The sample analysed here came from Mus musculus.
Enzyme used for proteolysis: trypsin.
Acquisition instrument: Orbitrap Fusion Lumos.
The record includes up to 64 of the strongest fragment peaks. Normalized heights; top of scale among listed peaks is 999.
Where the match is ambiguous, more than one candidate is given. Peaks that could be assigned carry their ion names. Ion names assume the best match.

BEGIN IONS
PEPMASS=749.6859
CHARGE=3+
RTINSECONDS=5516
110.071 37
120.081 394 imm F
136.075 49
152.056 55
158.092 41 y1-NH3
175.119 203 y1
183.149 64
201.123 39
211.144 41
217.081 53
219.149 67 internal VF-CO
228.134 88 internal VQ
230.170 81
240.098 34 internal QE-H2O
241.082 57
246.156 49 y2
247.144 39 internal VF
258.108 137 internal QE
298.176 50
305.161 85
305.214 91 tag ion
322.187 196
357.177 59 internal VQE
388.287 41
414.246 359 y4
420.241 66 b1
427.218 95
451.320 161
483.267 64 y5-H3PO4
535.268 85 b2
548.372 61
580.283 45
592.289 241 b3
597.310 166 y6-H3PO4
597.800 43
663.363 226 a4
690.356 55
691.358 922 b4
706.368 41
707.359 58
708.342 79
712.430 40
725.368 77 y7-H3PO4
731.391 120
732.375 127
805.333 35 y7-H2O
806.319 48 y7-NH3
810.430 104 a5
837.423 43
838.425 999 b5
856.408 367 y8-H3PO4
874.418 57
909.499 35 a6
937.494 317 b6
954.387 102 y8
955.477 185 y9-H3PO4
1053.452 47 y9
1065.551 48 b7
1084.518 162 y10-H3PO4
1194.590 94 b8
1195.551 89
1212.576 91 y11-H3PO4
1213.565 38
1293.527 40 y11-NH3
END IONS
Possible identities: {"[TMTpro]-DDGVFVQEVMQNS[Phospho]PAAR": "confident, 99%"}
Modifications: a TMTpro tag on the N-terminus and phosphorylation on S13
Molecular formula: C86[13C]7H149N24[15N]2O34PS
Monoisotopic mass: 2246.0363 Da
Precursor error: -0.2 ppm
Share of listed intensity explained: 75%
From protein: AHNAK nucleoprotein (Ahnak, E9Q616)
Protein positions: 30-46
Order not fixed by the main ion series: M10-S13, P14-A15